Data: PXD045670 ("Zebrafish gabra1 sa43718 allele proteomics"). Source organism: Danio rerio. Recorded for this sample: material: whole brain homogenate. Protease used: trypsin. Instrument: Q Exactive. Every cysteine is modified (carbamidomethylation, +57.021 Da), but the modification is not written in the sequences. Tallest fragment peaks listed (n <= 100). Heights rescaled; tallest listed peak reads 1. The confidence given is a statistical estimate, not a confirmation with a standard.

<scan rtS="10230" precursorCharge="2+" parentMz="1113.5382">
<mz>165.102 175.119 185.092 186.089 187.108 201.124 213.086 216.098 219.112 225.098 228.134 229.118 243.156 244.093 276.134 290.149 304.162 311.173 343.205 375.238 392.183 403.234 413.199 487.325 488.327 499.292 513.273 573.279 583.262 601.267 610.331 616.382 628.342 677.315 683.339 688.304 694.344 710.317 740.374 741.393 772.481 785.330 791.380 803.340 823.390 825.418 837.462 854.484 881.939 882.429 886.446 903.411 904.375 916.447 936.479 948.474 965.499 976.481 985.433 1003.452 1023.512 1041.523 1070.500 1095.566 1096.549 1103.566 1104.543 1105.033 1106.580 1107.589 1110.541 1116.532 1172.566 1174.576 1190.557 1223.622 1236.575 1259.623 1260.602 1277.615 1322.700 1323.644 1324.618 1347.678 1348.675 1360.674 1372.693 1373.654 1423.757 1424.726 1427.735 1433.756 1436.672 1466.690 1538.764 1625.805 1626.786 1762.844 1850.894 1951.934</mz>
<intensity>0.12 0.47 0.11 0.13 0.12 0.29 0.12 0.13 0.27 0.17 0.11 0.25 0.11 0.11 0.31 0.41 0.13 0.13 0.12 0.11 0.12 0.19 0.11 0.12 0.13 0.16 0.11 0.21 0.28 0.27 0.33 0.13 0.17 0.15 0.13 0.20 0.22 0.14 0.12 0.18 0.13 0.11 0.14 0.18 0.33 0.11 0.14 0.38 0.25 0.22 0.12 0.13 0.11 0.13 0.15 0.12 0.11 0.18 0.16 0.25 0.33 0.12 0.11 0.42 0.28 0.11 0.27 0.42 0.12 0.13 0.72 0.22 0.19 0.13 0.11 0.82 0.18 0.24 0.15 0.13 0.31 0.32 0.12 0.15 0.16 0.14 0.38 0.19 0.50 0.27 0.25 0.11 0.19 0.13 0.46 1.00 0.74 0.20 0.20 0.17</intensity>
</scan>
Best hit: FQTSHSDTVLSSLEQYVER
Chance of being right: 0.99
Modified residues: none
Mass error: +0.8 ppm
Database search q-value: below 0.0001
Source protein: Endoplasmin (hsp90b1, Q7T3L3)
Residues: 512-530
Taxon: Danio rerio
Stretches of unproven order: F1-Q2, T3-S4, Q15-Y16
Marked peaks: y1 175.119; int TV 201.124; int SH 225.098; int VE 229.118; b2 276.134; y2 304.162; int YVE 392.183; y3 403.234; a5 573.279; b5-H2O 583.262; b5 601.267; y5-NH3 677.315; b6 688.304; y5 694.344; b7-H2O 785.330; b7 803.340; y6 823.390; y15²⁺ 881.939; b16-H2O²⁺ 903.411; b8 904.375; y16-H2O²⁺ 916.447; y7 936.479; b9-H2O 985.433; b9 1003.452; y8 1023.512; precursor-H2O²⁺ 1104.543; precursor-NH3²⁺ 1105.033; y9 1110.541; b10 1116.532; y10 1223.622; y11 1322.700; y12 1423.757; y13 1538.764; y14 1625.805; y15 1762.844